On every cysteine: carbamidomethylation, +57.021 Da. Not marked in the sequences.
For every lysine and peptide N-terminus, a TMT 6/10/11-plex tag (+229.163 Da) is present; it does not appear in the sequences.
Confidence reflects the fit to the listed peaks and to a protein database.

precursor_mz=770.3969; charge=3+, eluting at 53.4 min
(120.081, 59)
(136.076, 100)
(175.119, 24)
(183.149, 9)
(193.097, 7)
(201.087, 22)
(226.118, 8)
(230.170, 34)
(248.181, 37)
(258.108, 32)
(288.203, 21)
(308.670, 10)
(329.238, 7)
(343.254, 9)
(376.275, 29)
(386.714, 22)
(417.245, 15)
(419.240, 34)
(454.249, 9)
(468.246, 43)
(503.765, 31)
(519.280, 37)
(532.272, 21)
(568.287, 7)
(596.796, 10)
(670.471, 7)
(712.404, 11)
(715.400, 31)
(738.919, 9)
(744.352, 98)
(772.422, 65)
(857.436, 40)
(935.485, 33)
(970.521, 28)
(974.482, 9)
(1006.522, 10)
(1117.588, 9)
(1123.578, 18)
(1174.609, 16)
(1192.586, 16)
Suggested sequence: SAMPVGYAEGFLLPDDEIR
P(correct): 0.99
PTMs: only the fixed ones
Formula: C101[13C]4H162N23[15N]O32S
Matched intensity: 69%
Bond coverage: 14 of 18
Precursor neutral mass: 2308.169 Da
Residues whose order the peaks leave open: S1-M3, P4-V5, P14-D15
Fragment annotation:
136.076: imm(Y)
744.352: y6
772.422: b6
120.081: imm(F)
857.436: y7
519.280: b3
230.170: whole tag
935.485: b7
258.108: int(AEG)
715.400: b5
970.521: y8
175.119: y1
201.087: int(AE)
288.203: y2
532.272: y4
1174.609: y10
1192.586: b10
417.245: y3
1006.522: b8
1117.588: y9

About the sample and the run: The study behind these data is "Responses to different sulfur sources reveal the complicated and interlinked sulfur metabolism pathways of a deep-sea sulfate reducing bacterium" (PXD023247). organism=Oceanidesulfovibrio marinus. Conditions of this sample: run type: fraction series; strain: CS1; material: cells. The digesting enzyme was trypsin. How were the spectra acquired? On Q Exactive Plus, using HCD.